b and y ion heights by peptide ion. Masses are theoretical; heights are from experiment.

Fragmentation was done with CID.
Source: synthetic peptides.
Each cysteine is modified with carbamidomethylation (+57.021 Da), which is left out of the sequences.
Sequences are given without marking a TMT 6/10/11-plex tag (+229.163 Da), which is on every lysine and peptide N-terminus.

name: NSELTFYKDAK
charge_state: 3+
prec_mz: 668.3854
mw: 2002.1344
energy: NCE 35
peakList:
  344.213: 6  # b1
  376.276: 6  # y1
  431.245: 4  # b2
  447.313: 50  # y2
  460.302: 4  # y4^2
  541.834: 13  # y5^2
  560.288: 14  # b3
  562.340: 11  # y3
  615.368: 11  # y6^2
  673.372: 4  # b4
  721.408: 14  # b8^2
  722.434: 12  # y8^2
  774.419: 7  # b5
  778.922: 100  # b9^2
  786.956: 8  # y9^2
  814.440: 8  # b10^2
  830.472: 17  # y10^2
  919.598: 4  # y4
  921.488: 5  # b6
  1082.661: 3  # y5
  1084.551: 3  # b7
  1229.729: 1  # y6

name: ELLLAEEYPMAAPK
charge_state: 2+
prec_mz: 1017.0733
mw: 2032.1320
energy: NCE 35
peakList:
  359.213: 10  # b1
  376.276: 23  # y1
  472.297: 27  # b2
  473.328: 87  # y2
  544.366: 43  # y3
  585.381: 44  # b3
  615.403: 12  # y4
  698.465: 44  # b4
  746.443: 5  # y5
  769.502: 38  # b5
  837.971: 2  # y13^2
  843.496: 91  # y6
  898.545: 41  # b6
  1006.559: 22  # y7
  1027.587: 44  # b7
  1135.602: 15  # y8
  1190.651: 78  # b8
  1264.645: 22  # y9
  1287.703: 1  # b9
  1335.682: 23  # y10
  1418.744: 7  # b10
  1448.766: 22  # y11
  1489.781: 100  # b11
  1560.818: 30  # b12
  1561.850: 17  # y12
  1657.871: 2  # b13
  1674.934: 6  # y13

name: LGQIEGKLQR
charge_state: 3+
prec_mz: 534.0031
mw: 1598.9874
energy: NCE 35
peakList:
  175.119: 9  # y1
  303.178: 1  # y2
  343.254: 9  # b1
  387.263: 1  # y4^2
  400.276: 4  # b2
  416.262: 100  # y3
  480.295: 4  # y6^2
  592.874: 33  # b7^2
  600.867: 4  # y8^2
  629.377: 22  # y9^2
  641.418: 13  # b4
  649.416: 28  # b8^2
  713.445: 83  # b9^2
  770.461: 28  # b5
  830.541: 3  # y5

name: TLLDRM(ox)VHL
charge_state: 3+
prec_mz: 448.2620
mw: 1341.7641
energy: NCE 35
peakList:
  132.102: 5  # y1
  269.161: 10  # y2
  331.218: 3  # b1
  336.187: 21  # y5^2
  368.229: 5  # y3
  414.761: 8  # b5^2
  488.278: 10  # b6^2
  506.784: 3  # y8^2
  515.265: 3  # y4
  537.813: 100  # b7^2
  557.386: 5  # b3
  606.342: 95  # b8^2
  672.413: 26  # b4

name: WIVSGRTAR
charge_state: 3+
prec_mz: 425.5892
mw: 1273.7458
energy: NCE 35
peakList:
  175.119: 10  # y1
  246.156: 2  # y2
  252.156: 1  # y4^2
  280.667: 3  # y5^2
  324.183: 3  # y6^2
  347.204: 13  # y3
  373.717: 3  # y7^2
  416.250: 27  # b1
  430.259: 3  # y8^2
  464.782: 7  # b6^2
  515.306: 8  # b7^2
  529.334: 58  # b2
  550.824: 28  # b8^2
  560.326: 100  # y5
  628.402: 18  # b3
  647.358: 3  # y6
  715.434: 2  # b4
  746.427: 1  # y7
  772.456: 1  # b5

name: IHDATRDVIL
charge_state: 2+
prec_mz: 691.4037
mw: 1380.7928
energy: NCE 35
peakList:
  245.186: 1  # y2
  343.254: 19  # b1
  344.254: 4  # y3
  462.267: 10  # b6^2
  480.313: 9  # b2
  520.280: 76  # y9^2
  569.314: 32  # b8^2
  595.340: 93  # b3
  615.382: 3  # y5
  625.856: 100  # b9^2
  666.377: 4  # b4
  716.430: 3  # y6
  767.425: 2  # b5
  787.467: 83  # y7
  902.494: 13  # y8
  1039.553: 32  # y9
  1137.621: 3  # b8

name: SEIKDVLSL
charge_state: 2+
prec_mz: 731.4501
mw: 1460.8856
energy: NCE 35
peakList:
  317.202: 2  # b1
  446.245: 7  # b2
  458.797: 4  # b4^2
  516.310: 100  # b5^2
  559.329: 3  # b3
  565.845: 41  # b6^2
  622.387: 62  # b7^2
  665.903: 24  # b8^2
  903.571: 5  # y6
  1016.655: 7  # y7
  1031.614: 2  # b5
  1130.682: 2  # b6
  1145.698: 3  # y8

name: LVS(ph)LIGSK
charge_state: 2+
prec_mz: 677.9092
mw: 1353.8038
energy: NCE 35
peakList:
  343.254: 61  # b1
  376.276: 31  # y1
  442.323: 39  # b2
  457.251: 1  # y6^2
  463.308: 19  # y2
  520.329: 100  # y3
  609.321: 2  # b3
  633.413: 44  # y4
  722.405: 3  # b4
  746.497: 67  # y5
  835.489: 48  # b5
  892.511: 10  # b6
  913.496: 19  # y6
  979.543: 4  # b7
  1012.564: 13  # y7

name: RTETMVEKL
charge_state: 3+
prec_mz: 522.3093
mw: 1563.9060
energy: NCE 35
peakList:
  193.639: 4  # b1^2
  244.163: 7  # b2^2
  245.184: 1  # y2^2
  308.684: 46  # b3^2
  359.208: 25  # b4^2
  386.271: 4  # b1
  424.729: 60  # b5^2
  474.263: 55  # b6^2
  475.283: 7  # y6^2
  487.319: 22  # b2
  489.360: 87  # y2
  538.784: 88  # b7^2
  539.804: 10  # y7^2
  616.362: 4  # b3
  618.402: 100  # y3
  717.409: 66  # b4
  848.450: 30  # b5
  947.518: 6  # b6
  949.559: 18  # y6
  1076.561: 6  # b7
  1078.602: 3  # y7

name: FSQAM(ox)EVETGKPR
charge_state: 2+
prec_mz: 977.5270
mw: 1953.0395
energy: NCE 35
peakList:
  377.239: 16  # b1
  464.271: 12  # b2
  508.309: 2  # y7^2
  592.329: 31  # b3
  629.430: 10  # y3
  663.366: 27  # b4
  681.866: 2  # y10^2
  686.451: 31  # y4
  745.895: 22  # y11^2
  787.499: 100  # y5
  789.411: 10  # y12^2
  810.402: 29  # b5
  841.945: 14  # b11^2
  890.471: 14  # b12^2
  916.541: 49  # y6
  939.444: 29  # b6
  1015.610: 57  # y7
  1038.513: 12  # b7
  1144.652: 20  # y8
  1167.555: 39  # b8
  1268.603: 8  # b9
  1291.688: 8  # y9
  1325.625: 4  # b10
  1362.725: 8  # y10
  1490.783: 6  # y11
  1577.815: 20  # y12
  1682.882: 10  # b11
  1779.935: 6  # b12